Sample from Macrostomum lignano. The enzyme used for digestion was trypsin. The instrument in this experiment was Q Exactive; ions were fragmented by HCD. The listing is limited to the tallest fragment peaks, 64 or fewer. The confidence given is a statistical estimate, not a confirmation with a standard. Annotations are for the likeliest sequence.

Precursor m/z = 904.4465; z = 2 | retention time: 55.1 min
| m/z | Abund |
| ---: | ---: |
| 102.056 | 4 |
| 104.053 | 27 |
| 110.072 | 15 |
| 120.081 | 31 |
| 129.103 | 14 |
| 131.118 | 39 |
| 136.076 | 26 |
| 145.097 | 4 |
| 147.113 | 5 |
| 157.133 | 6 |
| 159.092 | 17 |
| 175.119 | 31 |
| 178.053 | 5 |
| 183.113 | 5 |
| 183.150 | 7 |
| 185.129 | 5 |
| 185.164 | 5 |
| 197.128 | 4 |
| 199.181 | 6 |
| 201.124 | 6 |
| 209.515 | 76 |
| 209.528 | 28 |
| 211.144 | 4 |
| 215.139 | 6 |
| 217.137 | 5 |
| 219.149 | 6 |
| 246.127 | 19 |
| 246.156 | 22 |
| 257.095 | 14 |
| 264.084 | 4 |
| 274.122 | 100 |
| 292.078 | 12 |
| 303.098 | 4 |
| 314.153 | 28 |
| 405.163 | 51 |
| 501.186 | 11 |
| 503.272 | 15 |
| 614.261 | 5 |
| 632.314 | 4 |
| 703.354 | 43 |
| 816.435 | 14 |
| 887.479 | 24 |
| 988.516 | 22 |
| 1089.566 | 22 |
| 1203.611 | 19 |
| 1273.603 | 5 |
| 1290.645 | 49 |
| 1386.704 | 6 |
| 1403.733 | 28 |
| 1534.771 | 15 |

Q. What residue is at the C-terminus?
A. Arginine, symbol R.

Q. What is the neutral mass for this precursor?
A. The value is 1806.878 Da, the product of (m/z − 1.00728) and 2.

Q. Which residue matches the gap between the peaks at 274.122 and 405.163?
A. A gap of 131.041 fits methionine (M), residue mass 131.040.

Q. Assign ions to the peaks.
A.
175.119 → y1
246.156 → y2
503.272 → y4
632.314 → y5
703.354 → y6
816.435 → y7
887.479 → y8
988.516 → y9
1089.566 → y10
1203.611 → y11
1290.645 → y12
1403.733 → y13
1534.771 → y14
274.122 → b2
405.163 → b3
1273.603 → y12-NH3
1386.704 → y13-NH3
246.127 → a2
157.133 → internal AI-CO
183.113 → internal LS-H2O
185.129 → internal AI
201.124 → internal LS
264.084 → internal C(cam)M-CO
292.078 → internal C(cam)M
102.056 → E immonium
104.053 → M immonium
159.092 → W immonium

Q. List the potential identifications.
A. LC(cam)MLSNTTAIAEAWAR (very strong)

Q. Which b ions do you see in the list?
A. b2 and b3.

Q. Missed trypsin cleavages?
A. It has none.

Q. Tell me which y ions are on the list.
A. y1, y2, y4, y5, y6, y7, y8, y9, y10, y11, y12, y13 and y14.